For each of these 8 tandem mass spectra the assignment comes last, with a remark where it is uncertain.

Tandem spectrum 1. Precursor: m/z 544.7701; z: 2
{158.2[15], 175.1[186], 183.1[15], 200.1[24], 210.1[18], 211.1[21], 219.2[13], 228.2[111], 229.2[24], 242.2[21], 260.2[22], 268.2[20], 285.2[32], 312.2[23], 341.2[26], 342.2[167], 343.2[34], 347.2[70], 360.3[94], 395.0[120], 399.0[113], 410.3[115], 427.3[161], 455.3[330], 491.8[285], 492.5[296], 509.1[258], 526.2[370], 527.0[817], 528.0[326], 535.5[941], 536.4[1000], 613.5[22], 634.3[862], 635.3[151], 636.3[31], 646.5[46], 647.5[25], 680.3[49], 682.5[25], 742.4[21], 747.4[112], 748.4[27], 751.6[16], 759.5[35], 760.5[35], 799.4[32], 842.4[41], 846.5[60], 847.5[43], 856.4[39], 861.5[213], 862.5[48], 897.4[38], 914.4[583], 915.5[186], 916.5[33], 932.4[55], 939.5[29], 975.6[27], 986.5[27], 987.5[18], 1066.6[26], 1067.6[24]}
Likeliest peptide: INNISAED[+57.0215]R (0.65); else INNISAE[+57.0215]DR (0.10)
Too few site-determining ions to place the modification firmly.
Peak identities, taking the likeliest candidate: 158.2 -> y1-NH3, 175.1 -> y1, 200.1 -> a2, 210.1 -> b2-H2O, 211.1 -> b2-NH3, 228.2 -> b2, 342.2 -> b3, 347.2 -> y2, 427.3 -> a4, 455.3 -> b4, 535.5 -> parent-H2O^2+, 613.5 -> b6, 634.3 -> y5, 635.3 -> y5 iso1, 742.4 -> b7, 747.4 -> y6, 748.4 -> y6 iso1, 861.5 -> y7, 862.5 -> y7 iso1, 897.4 -> b8-NH3, 914.4 -> b8, 915.5 -> b8 iso1, 975.6 -> y8

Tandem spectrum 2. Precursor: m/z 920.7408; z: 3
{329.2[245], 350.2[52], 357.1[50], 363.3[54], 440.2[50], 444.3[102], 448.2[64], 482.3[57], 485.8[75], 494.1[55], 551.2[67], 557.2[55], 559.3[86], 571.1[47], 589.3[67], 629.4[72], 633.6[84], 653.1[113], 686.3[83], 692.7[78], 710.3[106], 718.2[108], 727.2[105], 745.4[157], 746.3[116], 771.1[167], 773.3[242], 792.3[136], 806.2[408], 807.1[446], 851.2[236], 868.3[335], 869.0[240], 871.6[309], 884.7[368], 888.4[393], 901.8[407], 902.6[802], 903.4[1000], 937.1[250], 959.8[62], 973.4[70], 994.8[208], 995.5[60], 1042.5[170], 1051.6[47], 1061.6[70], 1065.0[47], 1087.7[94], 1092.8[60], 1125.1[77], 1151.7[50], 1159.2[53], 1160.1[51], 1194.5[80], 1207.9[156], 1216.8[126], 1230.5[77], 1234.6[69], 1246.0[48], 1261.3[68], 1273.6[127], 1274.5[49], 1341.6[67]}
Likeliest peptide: EDKSEAIDGN[+0.9840]GEIKGENIDADN[+0.9840]DGPR (0.85)
Mods: deamidation on N10 and deamidation on N22
Theoretical neutral mass: 2759.2006 Da
Precursor mass error: +0.0 ppm
Explained intensity: 23%
Peak identities: 329.2 -> y3, 444.3 -> y4, 559.3 -> y5, 589.3 -> b5, 745.4 -> y7, 851.2 -> y16^2+, 888.4 -> b8, 937.1 -> y18^2+, 973.4 -> y9, 994.8 -> y19^2+, 1159.2 -> b22^2+, 1194.5 -> y23^2+, 1216.8 -> b23^2+, 1273.6 -> y12, 1274.5 -> y12 iso1, 1341.6 -> b13-H2O

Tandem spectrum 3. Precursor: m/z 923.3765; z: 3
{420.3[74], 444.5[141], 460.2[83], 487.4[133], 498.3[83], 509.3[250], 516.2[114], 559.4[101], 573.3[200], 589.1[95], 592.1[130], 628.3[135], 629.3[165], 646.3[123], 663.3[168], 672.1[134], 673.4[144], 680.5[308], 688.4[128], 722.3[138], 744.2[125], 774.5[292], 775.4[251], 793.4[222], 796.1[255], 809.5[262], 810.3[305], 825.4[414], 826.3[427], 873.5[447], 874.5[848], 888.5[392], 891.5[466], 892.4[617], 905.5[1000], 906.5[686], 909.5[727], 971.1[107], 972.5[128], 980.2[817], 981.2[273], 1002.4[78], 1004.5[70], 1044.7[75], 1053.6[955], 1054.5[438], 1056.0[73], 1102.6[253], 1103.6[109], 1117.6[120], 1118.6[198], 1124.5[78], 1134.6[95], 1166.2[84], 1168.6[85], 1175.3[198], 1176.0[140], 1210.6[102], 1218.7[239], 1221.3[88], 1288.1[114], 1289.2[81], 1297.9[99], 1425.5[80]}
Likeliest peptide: SSSASNEFVPNTSDNNN[+0.9840]NSNNHNM[+15.9949]R (0.35); else SSSASNEFVPNTSDNNNN[+0.9840]SNNHNM[+15.9949]R (0.25); else SSSASNEFVPNTSDN[+0.9840]NNNSNNHNM[+15.9949]R (0.10); else SSSASNEFVPNTSDNN[+0.9840]NNSNNHNM[+15.9949]R (0.10)
Too few site-determining ions to place the modification firmly.
Peak identities, taking the likeliest candidate: 420.3 -> b5, 516.2 -> b6-H2O, 559.4 -> y9^2+, 573.3 -> y4, 663.3 -> b7, 673.4 -> y11^2+, 774.5 -> y13^2+, 793.4 -> b8-NH3, 810.3 -> b8, 826.3 -> b16^2+, 888.5 -> y7, 891.5 -> b9-H2O, 892.4 -> b9-NH3, 909.5 -> b9, 971.1 -> y17-H2O^2+, 980.2 -> y17^2+, 1002.4 -> y8, 1044.7 -> y18-H2O^2+, 1053.6 -> y18^2+, 1102.6 -> b11-H2O, 1103.6 -> b11-H2O iso1, 1117.6 -> y9, 1166.2 -> y20-H2O^2+, 1175.3 -> y20^2+, 1218.7 -> y21^2+, 1297.9 -> y23^2+ or b24^2+

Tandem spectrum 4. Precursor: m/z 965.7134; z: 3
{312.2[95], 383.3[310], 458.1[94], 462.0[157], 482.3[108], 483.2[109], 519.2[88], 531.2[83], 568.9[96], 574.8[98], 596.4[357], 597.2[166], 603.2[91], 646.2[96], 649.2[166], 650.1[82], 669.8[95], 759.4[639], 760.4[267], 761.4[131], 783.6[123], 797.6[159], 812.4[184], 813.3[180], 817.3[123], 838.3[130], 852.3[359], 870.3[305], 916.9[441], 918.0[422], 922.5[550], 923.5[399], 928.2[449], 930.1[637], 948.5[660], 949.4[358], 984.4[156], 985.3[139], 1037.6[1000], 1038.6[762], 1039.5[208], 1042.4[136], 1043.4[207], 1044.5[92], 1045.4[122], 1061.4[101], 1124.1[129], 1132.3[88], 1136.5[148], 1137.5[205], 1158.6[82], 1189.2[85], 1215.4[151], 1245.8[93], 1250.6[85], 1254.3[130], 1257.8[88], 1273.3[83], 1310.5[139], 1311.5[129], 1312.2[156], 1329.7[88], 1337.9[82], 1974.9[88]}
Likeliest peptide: M[+15.9949]KDEEYDDDD[+57.0215]DNSNVDYYNVAHR (0.30); else M[+15.9949]KDEEYD[+57.0215]DDDDNSNVDYYNVAHR (0.25); else M[+15.9949]KDEEYDD[+57.0215]DDDNSNVDYYNVAHR (0.20); else M[+15.9949]KDEEYDDD[+57.0215]DDNSNVDYYNVAHR (0.10)
Too few site-determining ions to place the modification firmly.
Peak identities, taking the likeliest candidate: 312.2 -> y2, 383.3 -> y3, 462.0 -> y7^2+, 482.3 -> y4, 519.2 -> y8^2+, 568.9 -> y9^2+, 596.4 -> y5, 597.2 -> y5 iso1, 649.2 -> b5, 650.1 -> b5 iso1, 669.8 -> y11^2+, 759.4 -> y6, 760.4 -> y6 iso1, 812.4 -> b6, 870.3 -> y14^2+, 916.9 -> y22^3+, 922.5 -> y7, 923.5 -> y7 iso1, 930.1 -> b15^2+, 1037.6 -> y8, 1038.6 -> y8 iso1, 1042.4 -> b8 or y17^2+, 1124.1 -> y18^2+, 1136.5 -> y9, 1250.6 -> y10, 1310.5 -> y21^2+

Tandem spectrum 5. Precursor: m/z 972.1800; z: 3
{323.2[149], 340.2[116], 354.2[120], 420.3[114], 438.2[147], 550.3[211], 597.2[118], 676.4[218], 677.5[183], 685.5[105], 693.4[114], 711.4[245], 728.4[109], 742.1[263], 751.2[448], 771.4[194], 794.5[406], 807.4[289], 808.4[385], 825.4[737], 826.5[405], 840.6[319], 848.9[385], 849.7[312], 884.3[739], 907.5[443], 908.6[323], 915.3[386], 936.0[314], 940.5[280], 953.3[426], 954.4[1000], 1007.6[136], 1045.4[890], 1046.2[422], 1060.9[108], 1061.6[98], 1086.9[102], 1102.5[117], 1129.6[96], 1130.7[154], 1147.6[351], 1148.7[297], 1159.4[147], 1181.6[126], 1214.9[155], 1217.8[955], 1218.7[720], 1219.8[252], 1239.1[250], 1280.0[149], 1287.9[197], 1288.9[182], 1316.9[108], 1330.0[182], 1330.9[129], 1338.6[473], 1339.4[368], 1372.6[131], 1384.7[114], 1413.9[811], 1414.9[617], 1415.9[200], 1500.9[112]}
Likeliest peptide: THTEQNNPPKPQKPVPLNVLQDQYK at M+1 (0.95)
Mods: none
Theoretical neutral mass: 2912.5145 Da
Explained intensity: 65%
Peak identities: 340.2 -> b3, 420.3 -> y3-H2O, 438.2 -> y3, 597.2 -> b5, 693.4 -> b6-H2O, 711.4 -> b6, 742.1 -> b13-H2O^2+, 751.2 -> b13^2+, 771.4 -> y13^2+, 794.5 -> y6, 807.4 -> b7-H2O, 825.4 -> b7, 826.5 -> b7 iso1, 848.9 -> b15^2+, 884.3 -> y15^2+, 954.4 -> b17^2+, 1007.6 -> y8, 1045.4 -> y18^2+, 1060.9 -> b19^2+, 1102.5 -> y19^2+ or y9-H2O, 1129.6 -> b10-H2O, 1147.6 -> b10, 1148.7 -> b10 iso1, 1159.4 -> y20^2+, 1181.6 -> b21^2+, 1217.8 -> y10, 1218.7 -> y10 iso1, 1239.1 -> b22^2+, 1287.9 -> y22^2+, 1316.9 -> y11, 1338.6 -> y23^2+, 1372.6 -> b12, 1384.7 -> b24^2+, 1413.9 -> y12, 1414.9 -> y12 iso1, 1500.9 -> b13

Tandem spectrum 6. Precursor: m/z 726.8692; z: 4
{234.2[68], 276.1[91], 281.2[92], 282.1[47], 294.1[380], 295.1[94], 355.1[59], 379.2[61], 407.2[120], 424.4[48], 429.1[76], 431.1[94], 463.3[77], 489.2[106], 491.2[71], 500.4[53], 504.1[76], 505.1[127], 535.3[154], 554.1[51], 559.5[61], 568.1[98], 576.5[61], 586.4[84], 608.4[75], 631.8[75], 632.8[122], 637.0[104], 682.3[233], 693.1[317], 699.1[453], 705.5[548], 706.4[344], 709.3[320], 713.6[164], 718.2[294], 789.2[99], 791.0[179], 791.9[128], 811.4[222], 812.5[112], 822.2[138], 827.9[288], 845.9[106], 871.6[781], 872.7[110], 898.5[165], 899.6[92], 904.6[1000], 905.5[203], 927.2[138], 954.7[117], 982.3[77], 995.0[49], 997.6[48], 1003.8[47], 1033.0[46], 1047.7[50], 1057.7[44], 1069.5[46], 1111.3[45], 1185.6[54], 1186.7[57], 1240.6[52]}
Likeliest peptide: GHVLQFEWHQNSLLTNTH[+57.0215]PNFLSK (0.80)
Peak identities: 234.2 -> y2, 276.1 -> b3-H2O, 294.1 -> b3, 407.2 -> b4, 535.3 -> b5, 568.1 -> b9^2+, 608.4 -> y5, 631.8 -> b10^2+, 637.0 -> y16^3+, 682.3 -> b6, 699.1 -> y17^3+, 705.5 -> y6, 789.2 -> b13^2+, 791.0 -> y19^3+, 811.4 -> b7, 812.5 -> b7 iso1, 822.2 -> y14^2+, 845.9 -> b14^2+, 954.7 -> y16^2+, 997.6 -> b8, 1047.7 -> y17^2+, 1185.6 -> y19^2+, 1240.6 -> y20-H2O^2+

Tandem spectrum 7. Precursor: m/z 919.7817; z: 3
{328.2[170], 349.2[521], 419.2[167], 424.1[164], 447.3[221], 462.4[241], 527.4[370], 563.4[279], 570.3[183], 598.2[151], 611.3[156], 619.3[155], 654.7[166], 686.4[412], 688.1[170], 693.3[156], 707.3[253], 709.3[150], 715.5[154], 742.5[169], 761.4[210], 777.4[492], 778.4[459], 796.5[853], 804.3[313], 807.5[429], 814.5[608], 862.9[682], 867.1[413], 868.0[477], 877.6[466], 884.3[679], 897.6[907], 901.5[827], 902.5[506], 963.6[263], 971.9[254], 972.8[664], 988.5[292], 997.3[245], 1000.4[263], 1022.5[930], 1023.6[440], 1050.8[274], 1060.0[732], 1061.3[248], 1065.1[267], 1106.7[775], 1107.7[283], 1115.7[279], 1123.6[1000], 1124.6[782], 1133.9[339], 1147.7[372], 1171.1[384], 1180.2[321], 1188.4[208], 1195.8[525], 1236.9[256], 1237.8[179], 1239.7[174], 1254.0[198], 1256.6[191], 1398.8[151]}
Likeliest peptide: DVLAQTSVTTNFNEITN[+0.9840]TDETITTK (0.35); else DVLAQTSVTTN[+0.9840]FNEITNTDETITTK (0.30); else DVLAQTSVTTNFN[+0.9840]EITNTDETITTK (0.25)
Too few site-determining ions to place the modification firmly.
Peak identities, taking the likeliest candidate: 328.2 -> b3, 349.2 -> y3, 462.4 -> y4, 527.4 -> b5, 563.4 -> y5, 611.3 -> b6-NH3, 619.3 -> y11^2+, 715.5 -> b7, 807.5 -> y7, 814.5 -> b8 or y14^2+, 868.0 -> b16^2+, 963.6 -> y17-H2O^2+, 972.8 -> y17^2+, 988.5 -> a10, 1180.2 -> y21^2+

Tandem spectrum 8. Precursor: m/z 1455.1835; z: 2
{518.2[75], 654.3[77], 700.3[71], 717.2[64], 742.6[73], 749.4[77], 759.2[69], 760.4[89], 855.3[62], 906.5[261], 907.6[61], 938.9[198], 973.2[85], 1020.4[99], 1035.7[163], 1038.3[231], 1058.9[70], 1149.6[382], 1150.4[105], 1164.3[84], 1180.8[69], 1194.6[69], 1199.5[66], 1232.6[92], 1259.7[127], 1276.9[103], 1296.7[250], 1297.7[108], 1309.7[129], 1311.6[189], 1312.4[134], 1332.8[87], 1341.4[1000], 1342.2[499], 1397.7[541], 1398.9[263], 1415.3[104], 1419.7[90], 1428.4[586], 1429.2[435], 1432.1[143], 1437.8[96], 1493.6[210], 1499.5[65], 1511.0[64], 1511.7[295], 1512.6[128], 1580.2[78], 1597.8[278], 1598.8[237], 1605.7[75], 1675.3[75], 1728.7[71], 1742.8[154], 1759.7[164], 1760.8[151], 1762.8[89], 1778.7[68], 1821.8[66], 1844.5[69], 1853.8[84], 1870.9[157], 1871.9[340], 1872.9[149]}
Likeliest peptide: LNPM[+15.9949]ASSSSFGSESLTFNEFQLQWGK at M+1 (0.98)
Mods: oxidation on M4
Theoretical neutral mass: 2907.3385 Da
Explained intensity: 54%
Peak identities: 518.2 -> y4, 700.3 -> b7-NH3, 717.2 -> b7, 906.5 -> y7, 1020.4 -> b10-H2O, 1035.7 -> y8, 1038.3 -> b10, 1149.6 -> y9, 1150.4 -> y9 iso1, 1296.7 -> y10, 1297.7 -> y10 iso1, 1311.6 -> b13, 1312.4 -> b13 iso1, 1341.4 -> y24^2+, 1397.7 -> y11, 1398.9 -> y11 iso1, 1493.6 -> b15-H2O, 1511.7 -> b15, 1512.6 -> b15 iso1, 1597.8 -> y13, 1598.8 -> y13 iso1, 1742.8 -> b17-NH3, 1759.7 -> b17, 1760.8 -> b17 iso1, 1853.8 -> y16-NH3, 1870.9 -> y16

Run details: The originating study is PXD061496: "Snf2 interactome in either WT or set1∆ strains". The analysed material came from Saccharomyces cerevisiae. Cleavage enzyme: trypsin. Acquisition instrument: Orbitrap Fusion. Fragment m/z values are accurate only to about 0.5.